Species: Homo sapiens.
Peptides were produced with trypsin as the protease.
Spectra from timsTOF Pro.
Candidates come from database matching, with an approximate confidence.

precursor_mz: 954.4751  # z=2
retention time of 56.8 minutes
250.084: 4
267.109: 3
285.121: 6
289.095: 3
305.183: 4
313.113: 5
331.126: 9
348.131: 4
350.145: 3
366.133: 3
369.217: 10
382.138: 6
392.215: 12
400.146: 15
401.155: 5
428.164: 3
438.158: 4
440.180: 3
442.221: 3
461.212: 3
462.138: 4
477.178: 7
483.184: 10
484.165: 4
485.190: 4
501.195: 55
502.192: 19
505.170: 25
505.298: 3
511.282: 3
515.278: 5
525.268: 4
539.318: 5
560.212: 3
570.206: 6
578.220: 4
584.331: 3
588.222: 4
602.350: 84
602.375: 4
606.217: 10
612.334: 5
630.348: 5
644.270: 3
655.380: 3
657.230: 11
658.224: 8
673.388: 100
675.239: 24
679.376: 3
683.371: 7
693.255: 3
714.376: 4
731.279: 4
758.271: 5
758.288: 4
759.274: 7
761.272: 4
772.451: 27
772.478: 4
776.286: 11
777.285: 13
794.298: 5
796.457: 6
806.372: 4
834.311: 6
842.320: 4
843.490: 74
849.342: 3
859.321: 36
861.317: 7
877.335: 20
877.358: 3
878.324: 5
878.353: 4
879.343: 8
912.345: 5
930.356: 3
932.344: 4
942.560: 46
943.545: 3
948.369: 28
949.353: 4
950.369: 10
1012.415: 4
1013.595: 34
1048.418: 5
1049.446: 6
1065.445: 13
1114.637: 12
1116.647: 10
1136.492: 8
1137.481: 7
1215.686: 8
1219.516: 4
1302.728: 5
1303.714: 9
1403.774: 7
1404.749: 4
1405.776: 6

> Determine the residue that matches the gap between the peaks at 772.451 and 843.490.
Gap of 71.039 observed, consistent with residue mass 71.037 for alanine (A).

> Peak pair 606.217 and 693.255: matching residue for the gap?
A residue mass of 87.032, that of serine (S), matches the observed gap of 87.038.

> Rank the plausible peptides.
{"(+42.01)-SSNC(+71.04)TSTTAVAVAPLSASK": "near certain, 99%"}

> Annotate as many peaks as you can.
y3 305.183
y4 392.215
y5 505.298
y6 602.350
y7 673.388
y8 772.451
y9 843.490
y10 942.560
y11 1013.595
y12 1114.637
y13 1215.686
y14 1302.728
y15 1403.774
b3 331.126
b4 505.170
b5 606.217
b6 693.255
b7 794.298
b10 1065.445
b11 1136.492
y6-H2O 584.331
y7-H2O 655.380
b3-H2O 313.113
b6-H2O 675.239
b7-H2O 776.286
b7-NH3 777.285
b8-H2O 877.335
b8-NH3 878.324
b9-H2O 948.369
b9-NH3 949.353
b10-NH3 1048.418
a4 477.178
a5 578.220
int. NC(+71.04) 289.095